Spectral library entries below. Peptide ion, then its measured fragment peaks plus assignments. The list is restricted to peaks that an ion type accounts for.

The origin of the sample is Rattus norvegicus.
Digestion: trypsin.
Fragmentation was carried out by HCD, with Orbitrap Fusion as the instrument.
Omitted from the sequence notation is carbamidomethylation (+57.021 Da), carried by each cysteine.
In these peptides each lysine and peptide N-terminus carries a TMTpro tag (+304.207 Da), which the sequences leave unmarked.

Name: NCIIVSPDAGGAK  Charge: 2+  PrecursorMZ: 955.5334
246.127 4 int. CI-CO
274.122 4 int. CI
305.214 29 tag ion
387.206 3 int. CII
391.262 6 a1
419.257 41 b1
451.320 48 y1
522.357 16 y2
551.293 26 a2
579.288 72 b2
579.378 20 y3
636.400 32 y4
664.377 45 a3
692.372 97 b3
707.437 55 y5
777.461 13 a4
788.429 4 b4-NH3
804.454 4 y6-H2O
805.456 100 b4
822.463 7 y6
876.530 6 a5
887.499 3 b5-NH3
901.505 3 y7-H2O
904.524 62 b5
919.516 67 y7
946.531 3 p-H2O++
963.561 6 a6
973.546 7 b6-H2O
988.539 5 y8-H2O
991.556 40 b6
1006.548 53 y8
1105.616 22 y9
1203.635 10 b8
1218.701 13 y10
1274.675 4 b9
1331.786 3 y11
1388.719 3 b11
Assignment confidence: 99%

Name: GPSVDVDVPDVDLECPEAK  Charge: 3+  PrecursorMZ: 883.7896
185.092 9 int. PS
187.108 11 int. SV
199.108 10 int. PE-CO
213.087 48 int. PD
215.103 14 int. VD
227.103 9 int. PE
284.160 9 int. PSV
305.214 28 tag ion
312.155 21 int. DVP
330.129 17 int. DVD
362.236 25 b1
374.730 22 y4++
427.182 75 int. DVPD
451.320 68 y1
454.744 13 y5++
522.357 51 y2
540.266 9 int. PDVDL
546.320 20 b3
633.389 7 y3-H2O
645.388 22 b4
651.399 23 y3
669.308 7 int. PDVDLE
748.451 94 y4
760.414 57 b5
859.483 13 b6
908.481 21 y5
974.509 100 b7
1037.523 8 y6
1045.581 7 a8
1073.576 67 b8
Assignment confidence: 99%

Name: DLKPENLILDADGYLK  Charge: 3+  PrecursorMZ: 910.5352
136.076 5 immonium Y
227.103 5 int. PE
305.214 29 tag ion
341.145 7 int. PEN
420.241 49 b1
451.320 87 y1
454.230 6 int. PENL
483.317 42 b3++
505.331 5 a2
531.845 4 b4++
533.325 15 b2
546.394 5 y2-H2O
564.404 53 y2
567.312 6 int. PENLI
596.365 23 b5++
653.386 72 b6++
709.928 100 b7++
727.467 14 y3
766.471 52 b8++
784.489 48 y4
823.013 18 b9++
880.526 34 b10++
899.516 23 y5
916.045 5 b11++
937.633 5 a3
965.627 26 b3
970.553 27 y6
973.558 11 b12++
1002.069 7 b13++
1085.581 21 y7
1198.664 20 y8
1311.748 6 y9
1764.972 5 y13
Assignment confidence: 99%

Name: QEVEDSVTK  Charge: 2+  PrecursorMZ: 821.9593
305.214 93 tag ion
433.272 34 b1
451.319 100 y1
552.366 71 y2
562.313 29 b2
633.388 12 a3
661.382 19 b3
738.464 17 y4
813.449 15 p-NH3++
905.450 24 b5
906.453 25 b5 isotope
Assignment confidence: 99%